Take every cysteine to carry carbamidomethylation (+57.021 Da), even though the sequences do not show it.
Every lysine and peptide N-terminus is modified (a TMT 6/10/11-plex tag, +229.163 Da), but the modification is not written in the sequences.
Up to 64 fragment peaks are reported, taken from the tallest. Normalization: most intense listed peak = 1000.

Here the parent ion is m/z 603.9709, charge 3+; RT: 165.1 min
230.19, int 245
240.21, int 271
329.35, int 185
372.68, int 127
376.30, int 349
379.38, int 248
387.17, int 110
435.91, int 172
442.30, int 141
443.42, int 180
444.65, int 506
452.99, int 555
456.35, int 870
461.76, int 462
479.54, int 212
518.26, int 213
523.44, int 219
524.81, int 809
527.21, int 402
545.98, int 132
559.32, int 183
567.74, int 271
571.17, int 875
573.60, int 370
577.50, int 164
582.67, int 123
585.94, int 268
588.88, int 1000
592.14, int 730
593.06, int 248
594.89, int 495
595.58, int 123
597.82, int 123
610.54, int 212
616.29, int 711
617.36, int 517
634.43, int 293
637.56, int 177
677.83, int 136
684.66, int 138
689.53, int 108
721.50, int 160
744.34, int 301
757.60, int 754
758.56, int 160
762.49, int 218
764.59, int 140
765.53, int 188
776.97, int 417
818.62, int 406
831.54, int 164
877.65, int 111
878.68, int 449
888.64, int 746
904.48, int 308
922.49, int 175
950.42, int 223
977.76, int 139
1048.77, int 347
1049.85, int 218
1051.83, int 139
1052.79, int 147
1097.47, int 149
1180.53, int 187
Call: IIPGFMCQGGDFT[-18.0106]R [more likely than not] / IIPGFMCQGGD[-18.0106]FTR [less likely]
The peaks do not settle the modification site.
Neutral mass: 1808.891 Da
Annotated peaks (top candidate): 240.21 = y2-H2O+, 456.35 = b2+, 461.76 = y8++, 524.81 = b7++, 527.21 = y9++, 559.32 = y5-H2O+, 577.50 = y5+, 588.88 = b8++, 610.54 = b4+, 634.43 = y6+, 677.83 = y12++, 757.60 = b5+, 758.56 = b5+ isotope, 762.49 = y7+, 776.97 = b12++, 818.62 = b13++, 888.64 = b6+, 922.49 = y8+, 1048.77 = b7+, 1049.85 = b7+ isotope

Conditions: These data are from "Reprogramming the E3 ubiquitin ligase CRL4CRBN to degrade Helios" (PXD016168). The sample was obtained from Homo sapiens. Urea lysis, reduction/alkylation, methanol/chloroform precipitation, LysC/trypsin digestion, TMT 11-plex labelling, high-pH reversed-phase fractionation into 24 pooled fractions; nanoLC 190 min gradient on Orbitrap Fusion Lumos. The sample: run type: fraction series; strain: Jurkat; material: cells; health: T-cell acute lymphoblastic leukemia cell line; time: 4 hours; tmt channels: vehicle (DMSO) x3, ALV1 1 µM, ALV2 1 µM; fraction: 18. Enzyme: trypsin. Acquisition: CID on Orbitrap Fusion Lumos. Fragment m/z values are accurate only to about 0.5.